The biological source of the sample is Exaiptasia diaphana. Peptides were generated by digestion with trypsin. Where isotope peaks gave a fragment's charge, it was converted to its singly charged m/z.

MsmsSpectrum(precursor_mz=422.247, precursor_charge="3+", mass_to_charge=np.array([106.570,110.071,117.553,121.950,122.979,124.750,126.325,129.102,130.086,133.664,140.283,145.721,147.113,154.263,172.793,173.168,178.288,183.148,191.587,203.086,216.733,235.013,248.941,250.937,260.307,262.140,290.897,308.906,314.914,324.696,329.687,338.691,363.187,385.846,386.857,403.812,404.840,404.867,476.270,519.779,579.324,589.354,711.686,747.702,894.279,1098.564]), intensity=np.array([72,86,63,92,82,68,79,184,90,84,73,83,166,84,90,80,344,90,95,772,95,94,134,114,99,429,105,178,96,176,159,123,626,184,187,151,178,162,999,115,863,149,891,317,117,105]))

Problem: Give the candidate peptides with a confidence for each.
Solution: LLHGASPLLTDK
Chance of being right: 0.99

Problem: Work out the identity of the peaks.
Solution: 110.07 (imm. H) | 129.10 (y1-H2O) | 130.09 (y1-NH3) | 147.11 (y1) | 262.14 (y2) | 329.69 (b7-H2O++) | 338.69 (b7++) | 363.19 (y3) | 476.27 (y4) | 519.78 (y10++) | 579.32 (b6) | 589.35 (y5)

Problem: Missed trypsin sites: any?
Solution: There are none.

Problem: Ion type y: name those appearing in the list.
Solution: y1, y2, y3, y4, y5 and y10.

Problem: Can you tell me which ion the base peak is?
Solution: m/z 476.270: y4, the last 4 residues (LTDK), charge 1+.

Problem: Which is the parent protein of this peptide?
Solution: C-type lectin domain-containing protein (A0A913YMT7), residues 119 to 130.